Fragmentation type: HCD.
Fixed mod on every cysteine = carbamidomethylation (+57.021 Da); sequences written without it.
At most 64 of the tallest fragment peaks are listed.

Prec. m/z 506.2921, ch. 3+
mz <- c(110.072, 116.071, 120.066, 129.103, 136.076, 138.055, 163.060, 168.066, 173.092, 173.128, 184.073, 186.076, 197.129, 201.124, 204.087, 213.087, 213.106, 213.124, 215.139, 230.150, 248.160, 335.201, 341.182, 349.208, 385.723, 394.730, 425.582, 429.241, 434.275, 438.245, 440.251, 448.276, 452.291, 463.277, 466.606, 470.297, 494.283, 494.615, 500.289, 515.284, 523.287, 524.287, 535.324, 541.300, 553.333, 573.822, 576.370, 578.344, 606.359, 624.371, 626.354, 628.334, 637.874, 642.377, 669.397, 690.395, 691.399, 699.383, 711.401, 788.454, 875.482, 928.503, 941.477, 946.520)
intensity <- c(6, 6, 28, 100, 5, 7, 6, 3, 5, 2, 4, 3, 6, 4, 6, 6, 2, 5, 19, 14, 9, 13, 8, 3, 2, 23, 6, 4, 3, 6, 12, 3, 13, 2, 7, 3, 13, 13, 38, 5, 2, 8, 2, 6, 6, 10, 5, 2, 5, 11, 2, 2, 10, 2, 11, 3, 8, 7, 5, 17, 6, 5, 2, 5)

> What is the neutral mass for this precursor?
1515.854 Da = 3 × (m/z − 1.00728).

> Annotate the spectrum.
116.07: y2-NH3++
120.07: y1+
173.09: internal TA
173.13: internal VT-CO
201.12: internal VT
213.09: internal PD
215.14: a2+
230.15: y2-H2O+
248.16: y2+
341.18: internal PDK
349.21: y3+
385.72: y7-H2O++
394.73: y7++
425.58: y12+++
429.24: y8-H2O++
438.25: y8++
440.25: internal PDKV
448.28: y4+
452.29: b4-H2O+
463.28: y13+++
470.30: b4+
500.29: prec-H2O+++
515.28: y10-H2O++
524.29: y10++
541.30: internal PDKVT
553.33: b5-H2O+
573.82: y11++
576.37: y5+
624.37: b6-H2O+
626.35: b12-H2O++
637.87: y12++
642.38: b6+
669.40: internal PDKVTK
690.40: b13-H2O++
691.40: y6+
711.40: b7-H2O+
788.45: y7+
875.48: y8+
928.50: y9-H2O+
946.52: y9+

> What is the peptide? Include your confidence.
{"ELKVTASPDKVTKT": "99%"}